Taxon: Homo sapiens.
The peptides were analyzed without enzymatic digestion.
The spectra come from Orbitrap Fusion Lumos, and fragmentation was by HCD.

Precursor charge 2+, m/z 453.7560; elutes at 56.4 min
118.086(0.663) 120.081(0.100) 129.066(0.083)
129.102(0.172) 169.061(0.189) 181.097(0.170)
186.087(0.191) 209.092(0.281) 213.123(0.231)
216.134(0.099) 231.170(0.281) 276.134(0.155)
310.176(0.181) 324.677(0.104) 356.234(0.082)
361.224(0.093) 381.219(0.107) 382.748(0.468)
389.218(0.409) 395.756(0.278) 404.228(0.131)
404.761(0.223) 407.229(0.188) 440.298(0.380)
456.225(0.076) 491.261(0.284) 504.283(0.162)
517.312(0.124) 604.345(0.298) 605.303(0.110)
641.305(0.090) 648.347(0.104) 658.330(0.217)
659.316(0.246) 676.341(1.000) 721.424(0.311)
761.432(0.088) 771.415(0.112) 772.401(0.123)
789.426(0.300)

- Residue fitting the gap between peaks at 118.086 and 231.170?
  The observed gap, 113.084, agrees with the residue mass of leucine or isoleucine (L/I), 113.084.

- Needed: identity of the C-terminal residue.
  V, that is, valine.

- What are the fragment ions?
  118.086 y1, 231.170 y2, 721.424 y7, 186.087 b2, 605.303 b6, 676.341 b7, 789.426 b8, 169.061 b2-NH3, 658.330 b7-H2O, 659.316 b7-NH3, 771.415 b8-H2O, 772.401 b8-NH3, 648.347 a7, 761.432 a8, 216.134 internal SK, 276.134 internal GFA, 389.218 internal GFAL, 404.228 internal KGFA, 120.081 imm. F

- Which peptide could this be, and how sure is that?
  GQSKGFALV (very high)

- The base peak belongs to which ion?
  m/z 676.341: b7, the first 7 residues (GQSKGFA), charge 1+.